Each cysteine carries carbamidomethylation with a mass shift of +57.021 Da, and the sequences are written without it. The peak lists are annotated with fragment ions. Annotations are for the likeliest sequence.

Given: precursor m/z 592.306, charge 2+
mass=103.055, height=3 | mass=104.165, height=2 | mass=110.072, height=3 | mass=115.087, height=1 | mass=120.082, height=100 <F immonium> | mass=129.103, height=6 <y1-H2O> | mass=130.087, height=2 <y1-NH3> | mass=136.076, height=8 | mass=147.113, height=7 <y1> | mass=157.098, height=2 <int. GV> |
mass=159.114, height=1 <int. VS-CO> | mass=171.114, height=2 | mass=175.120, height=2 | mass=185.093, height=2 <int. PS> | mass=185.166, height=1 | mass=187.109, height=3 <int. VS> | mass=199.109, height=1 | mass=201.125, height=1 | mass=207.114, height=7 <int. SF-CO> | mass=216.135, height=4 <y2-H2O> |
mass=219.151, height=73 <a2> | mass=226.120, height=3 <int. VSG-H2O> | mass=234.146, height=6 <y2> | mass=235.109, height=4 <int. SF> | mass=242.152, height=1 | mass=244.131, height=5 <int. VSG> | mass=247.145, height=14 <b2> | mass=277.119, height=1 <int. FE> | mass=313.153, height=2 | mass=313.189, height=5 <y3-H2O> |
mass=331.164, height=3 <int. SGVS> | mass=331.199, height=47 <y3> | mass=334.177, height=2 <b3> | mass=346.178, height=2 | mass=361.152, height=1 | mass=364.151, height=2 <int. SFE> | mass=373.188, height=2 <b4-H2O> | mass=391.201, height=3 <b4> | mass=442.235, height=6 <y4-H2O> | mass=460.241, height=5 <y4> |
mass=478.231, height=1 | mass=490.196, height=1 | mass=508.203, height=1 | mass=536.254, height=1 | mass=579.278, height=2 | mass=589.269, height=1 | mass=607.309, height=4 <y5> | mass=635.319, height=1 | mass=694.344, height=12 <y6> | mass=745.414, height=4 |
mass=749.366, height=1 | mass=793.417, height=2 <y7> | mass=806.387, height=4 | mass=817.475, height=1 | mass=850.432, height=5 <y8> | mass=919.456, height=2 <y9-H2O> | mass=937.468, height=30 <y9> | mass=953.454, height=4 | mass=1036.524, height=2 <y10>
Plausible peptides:
* FVSGVSFEPSK | 0.99
PTMs: none
Formula: C55H82N12O17
Backbone bonds with an ion: 10 of 10
From protein: ATP synthase subunit gamma (ATP3, A0A1D8PRY3)
Neutral mass: 1182.597 Da
Stretches of unproven order: none

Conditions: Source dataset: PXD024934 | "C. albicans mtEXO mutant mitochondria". Sample organism: Candida albicans. Sample details: material: isolated mitochondria; extract: FASP trypsin digest. The peptides result from digestion with trypsin. Mass spectrometer: LTQ Orbitrap Elite. Fragmentation method: HCD.